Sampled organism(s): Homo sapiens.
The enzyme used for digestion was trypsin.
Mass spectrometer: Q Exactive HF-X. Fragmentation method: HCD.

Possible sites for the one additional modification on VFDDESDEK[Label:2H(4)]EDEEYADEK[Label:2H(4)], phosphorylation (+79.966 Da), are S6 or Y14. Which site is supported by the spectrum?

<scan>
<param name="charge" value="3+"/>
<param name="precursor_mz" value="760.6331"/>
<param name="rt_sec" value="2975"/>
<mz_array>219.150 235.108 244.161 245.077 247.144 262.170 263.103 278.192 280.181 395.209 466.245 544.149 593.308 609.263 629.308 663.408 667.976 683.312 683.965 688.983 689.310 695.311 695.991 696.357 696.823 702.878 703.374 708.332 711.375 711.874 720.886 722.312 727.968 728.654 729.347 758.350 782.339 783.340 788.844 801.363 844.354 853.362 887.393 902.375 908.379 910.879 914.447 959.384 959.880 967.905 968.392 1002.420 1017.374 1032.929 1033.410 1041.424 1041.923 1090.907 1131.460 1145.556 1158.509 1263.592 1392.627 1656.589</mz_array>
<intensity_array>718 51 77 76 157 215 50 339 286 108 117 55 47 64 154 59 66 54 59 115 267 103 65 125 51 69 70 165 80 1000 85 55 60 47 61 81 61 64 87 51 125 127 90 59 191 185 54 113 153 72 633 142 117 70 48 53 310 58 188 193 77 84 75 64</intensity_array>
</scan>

S6 is the modified position, so the peptide reads VFDDES[Phospho]DEK[Label:2H(4)]EDEEYADEK[Label:2H(4)]. Supporting ion data: y(5) at 629.308, y(8) at 1002.420 and y(9) at 1131.460. Fit: S6, not Y14.

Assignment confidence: very high
Peak assignments:
219.150  a(2)
968.392  y(16)-H3PO4^2
1041.923  y(17)-H3PO4^2
280.181  y(2)
262.170  y(2)-H2O
1131.460  y(9)
910.879  y(15)-H3PO4^2
247.144  b(2)
629.308  y(5)
1002.420  y(8)
853.362  y(14)-H3PO4^2
466.245  y(4)
1017.374  y(16)^2
395.209  y(3)
887.393  y(7)
788.844  y(13)-H3PO4^2
1263.592  y(10)
758.350  y(6)
245.077  int. DE
1392.627  y(11)
727.968  p-H3PO4^3
1090.907  y(17)^2
696.823  y(11)^2
235.108  int. YA
263.103  int. FD